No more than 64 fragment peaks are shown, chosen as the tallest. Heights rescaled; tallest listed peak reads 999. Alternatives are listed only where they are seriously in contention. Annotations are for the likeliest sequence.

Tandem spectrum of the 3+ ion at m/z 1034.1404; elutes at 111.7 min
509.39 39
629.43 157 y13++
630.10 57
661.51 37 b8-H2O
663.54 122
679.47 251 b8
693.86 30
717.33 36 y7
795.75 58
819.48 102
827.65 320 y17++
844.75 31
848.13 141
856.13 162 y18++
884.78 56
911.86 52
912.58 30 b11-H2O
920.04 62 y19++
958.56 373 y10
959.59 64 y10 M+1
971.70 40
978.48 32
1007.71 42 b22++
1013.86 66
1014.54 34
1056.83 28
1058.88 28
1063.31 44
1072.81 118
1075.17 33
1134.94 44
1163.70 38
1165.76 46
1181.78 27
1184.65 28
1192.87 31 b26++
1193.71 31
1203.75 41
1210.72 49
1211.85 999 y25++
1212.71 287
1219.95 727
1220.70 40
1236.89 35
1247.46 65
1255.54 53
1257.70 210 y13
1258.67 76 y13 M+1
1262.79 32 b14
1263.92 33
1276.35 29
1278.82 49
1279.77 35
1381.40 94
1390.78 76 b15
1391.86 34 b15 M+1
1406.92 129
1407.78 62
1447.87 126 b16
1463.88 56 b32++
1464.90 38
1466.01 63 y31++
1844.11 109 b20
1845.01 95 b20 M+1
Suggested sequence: GLP(ox)GP(ox)PGAPGPQGFQGPP(ox)GEP(ox)GEP(ox)GASGPMGP(ox)R
Conf.: outside chance, 15%
Not ruled out: GLP(ox)GPP(ox)GAPGP(ox)QGFQGPPGEP(ox)GEP(ox)GASGPMGP(ox)R (outside chance, 10%); GLP(ox)GP(ox)PGAP(ox)GPQGFQGPPGEP(ox)GEP(ox)GASGPMGP(ox)R (outside chance, 5%); another sequence or form (favoured, 70%)
Neutral mass: 3099.399 Da

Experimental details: organism=Sus scrofa domesticus. Experimental condition: material: decellularized breast fatty tissue extracellular matrix. The digesting enzyme was trypsin. Spectra were acquired on LTQ Orbitrap Elite. Low-resolution MS/MS; allow 0.5 m/z on fragment masses.